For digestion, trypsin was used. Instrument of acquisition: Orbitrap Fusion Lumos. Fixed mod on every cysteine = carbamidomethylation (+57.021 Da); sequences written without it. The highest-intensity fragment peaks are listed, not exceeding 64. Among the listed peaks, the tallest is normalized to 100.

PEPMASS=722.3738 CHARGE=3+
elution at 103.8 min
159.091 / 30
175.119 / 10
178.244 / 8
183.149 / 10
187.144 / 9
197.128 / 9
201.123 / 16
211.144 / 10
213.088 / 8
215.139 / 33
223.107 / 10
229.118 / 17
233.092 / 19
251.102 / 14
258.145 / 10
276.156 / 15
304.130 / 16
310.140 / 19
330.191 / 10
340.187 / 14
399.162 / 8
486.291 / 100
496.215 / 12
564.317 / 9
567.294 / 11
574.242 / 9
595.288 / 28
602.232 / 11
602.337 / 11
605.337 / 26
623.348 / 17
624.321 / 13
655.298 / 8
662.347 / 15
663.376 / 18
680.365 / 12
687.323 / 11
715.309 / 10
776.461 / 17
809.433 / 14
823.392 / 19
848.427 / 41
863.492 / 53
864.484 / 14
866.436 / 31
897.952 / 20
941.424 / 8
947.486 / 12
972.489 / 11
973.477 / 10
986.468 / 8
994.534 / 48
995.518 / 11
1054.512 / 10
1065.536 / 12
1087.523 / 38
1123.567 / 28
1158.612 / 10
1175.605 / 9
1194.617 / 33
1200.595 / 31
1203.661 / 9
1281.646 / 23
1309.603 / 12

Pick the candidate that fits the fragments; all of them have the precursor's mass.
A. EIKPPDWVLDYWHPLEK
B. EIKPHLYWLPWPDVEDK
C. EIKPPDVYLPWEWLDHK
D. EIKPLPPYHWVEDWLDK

A: EIKPPDWVLDYWHPLEK. Counting the matched b and y ions gives 10 for A, 2 for B, 2 for C and 1 for D.

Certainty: 0.99
Matched peaks: y2 at 276.156, y4 at 486.291, y5 at 623.348, y6 at 809.433, y7 at 972.489, y8 at 1087.523, y9 at 1200.595, y14++ at 897.952, b6 at 680.365, b7 at 866.436, y2-H2O at 258.145, y5-H2O at 605.337, y10-H2O at 1281.646, b6-H2O at 662.347, b7-H2O at 848.427, b8-H2O at 947.486, b10-H2O at 1175.605, a2 at 215.139, int. PL-CO at 183.149, int. LD-CO at 201.123, int. PL at 211.144, int. PD at 213.088, int. LD at 229.118, int. PPD at 310.140, int. PLE at 340.187, int. PPDW at 496.215, int. PPDWV at 595.288, int. DYWH at 602.232, immonium W at 159.091
Probable co-eluting peptide: YSAEMSLVEFLR (2+, m/z 722.86): y1 at 175.119, b2 at 251.102, y4 at 564.317, y6 at 776.461, y8 at 994.534, y10 at 1194.617